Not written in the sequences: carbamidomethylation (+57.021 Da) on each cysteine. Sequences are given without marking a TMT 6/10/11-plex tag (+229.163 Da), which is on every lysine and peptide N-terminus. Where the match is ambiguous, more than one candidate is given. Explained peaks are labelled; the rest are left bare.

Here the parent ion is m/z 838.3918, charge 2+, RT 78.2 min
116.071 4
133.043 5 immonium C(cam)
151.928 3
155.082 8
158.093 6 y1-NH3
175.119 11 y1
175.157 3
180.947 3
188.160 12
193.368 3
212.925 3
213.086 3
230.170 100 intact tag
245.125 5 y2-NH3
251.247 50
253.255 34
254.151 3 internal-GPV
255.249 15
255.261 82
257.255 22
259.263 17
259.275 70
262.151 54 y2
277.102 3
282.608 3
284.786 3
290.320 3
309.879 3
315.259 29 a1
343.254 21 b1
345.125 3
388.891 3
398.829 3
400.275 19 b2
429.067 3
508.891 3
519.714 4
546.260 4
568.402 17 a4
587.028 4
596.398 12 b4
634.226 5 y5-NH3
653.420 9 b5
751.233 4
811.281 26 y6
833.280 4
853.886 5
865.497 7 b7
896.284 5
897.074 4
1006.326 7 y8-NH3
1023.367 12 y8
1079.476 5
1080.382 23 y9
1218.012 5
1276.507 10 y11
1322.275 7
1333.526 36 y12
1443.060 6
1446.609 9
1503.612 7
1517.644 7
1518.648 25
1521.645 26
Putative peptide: IGPVGPDCNCDSR (confidence 99%)
Modified residues: only the fixed ones; Share of listed intensity explained: 46%; Measured neutral mass: 1674.769 Da; Order not fixed by the main ion series: P3-V4, P6-D7, C8-D11

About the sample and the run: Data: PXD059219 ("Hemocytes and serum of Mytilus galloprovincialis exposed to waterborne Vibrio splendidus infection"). Biological source: Mytilus galloprovincialis. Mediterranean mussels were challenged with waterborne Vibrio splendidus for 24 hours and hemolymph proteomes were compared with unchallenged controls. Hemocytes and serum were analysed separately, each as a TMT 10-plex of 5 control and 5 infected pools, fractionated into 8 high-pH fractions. Conditions of this sample: run type: fraction series; material: hemocytes; tmt mix: 5 control and 5 Vibrio splendidus infected pools; fraction: high pH fraction 3. For digestion, trypsin was used. Instrument | LTQ Orbitrap Elite.